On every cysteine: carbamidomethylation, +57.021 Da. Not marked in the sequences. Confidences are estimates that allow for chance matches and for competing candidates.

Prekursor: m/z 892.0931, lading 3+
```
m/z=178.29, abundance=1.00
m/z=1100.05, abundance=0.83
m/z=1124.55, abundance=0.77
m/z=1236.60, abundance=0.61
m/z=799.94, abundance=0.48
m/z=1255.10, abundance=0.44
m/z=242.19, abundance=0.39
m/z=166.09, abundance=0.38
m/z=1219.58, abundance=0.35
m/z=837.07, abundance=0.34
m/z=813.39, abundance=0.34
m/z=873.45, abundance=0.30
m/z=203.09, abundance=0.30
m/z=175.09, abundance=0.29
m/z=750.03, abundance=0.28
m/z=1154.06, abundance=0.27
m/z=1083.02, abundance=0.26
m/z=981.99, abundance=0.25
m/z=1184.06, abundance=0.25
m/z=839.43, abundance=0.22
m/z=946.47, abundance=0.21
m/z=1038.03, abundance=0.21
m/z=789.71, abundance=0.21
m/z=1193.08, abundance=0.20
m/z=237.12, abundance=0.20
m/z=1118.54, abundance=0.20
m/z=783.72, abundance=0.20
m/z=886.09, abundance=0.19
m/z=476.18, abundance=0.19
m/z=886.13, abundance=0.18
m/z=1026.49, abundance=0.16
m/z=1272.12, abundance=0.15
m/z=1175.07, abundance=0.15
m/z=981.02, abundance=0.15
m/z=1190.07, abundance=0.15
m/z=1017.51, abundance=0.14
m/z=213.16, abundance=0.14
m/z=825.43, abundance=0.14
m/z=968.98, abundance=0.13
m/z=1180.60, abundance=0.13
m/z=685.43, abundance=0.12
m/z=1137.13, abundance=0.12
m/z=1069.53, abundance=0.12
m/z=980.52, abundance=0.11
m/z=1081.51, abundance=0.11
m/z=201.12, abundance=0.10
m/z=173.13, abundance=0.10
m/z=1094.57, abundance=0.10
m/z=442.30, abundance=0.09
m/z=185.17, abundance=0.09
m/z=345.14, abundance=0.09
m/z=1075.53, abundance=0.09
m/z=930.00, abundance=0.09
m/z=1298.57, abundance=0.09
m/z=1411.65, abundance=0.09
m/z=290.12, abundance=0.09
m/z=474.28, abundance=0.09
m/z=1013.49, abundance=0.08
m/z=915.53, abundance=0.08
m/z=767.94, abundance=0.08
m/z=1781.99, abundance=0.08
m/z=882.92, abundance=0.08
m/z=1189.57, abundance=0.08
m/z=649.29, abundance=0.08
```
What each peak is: 166.09 -> y1, 237.12 -> y2, 1100.05 -> y19(2+), 1193.08 -> y21(2+), 1236.60 -> y22(2+), 1272.12 -> y23(2+), 203.09 -> b2, 290.12 -> b3, 476.18 -> b5, 1069.53 -> b19(2+), 1184.06 -> b21(2+), 1219.58 -> b22(2+), 1255.10 -> b23(2+), 175.09 -> a2, 886.09 -> parent-18(3+), 345.14 -> int ASGE
Suggested sequence: MASGEPLNDDDRKPWLQALNDAAF (probable)
Modified residues: none | Protein: Thermoresistant gluconokinase (gntK, P46859) | Position in protein: 51-74 | Measured neutral mass: 2673.257 Da | Stretches of unproven order: G4-E5, P6-L19, N20-D21

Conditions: This sample is of Escherichia coli origin. The digesting enzyme was trypsin. Instrument: Orbitrap Fusion Lumos; fragmentation: HCD.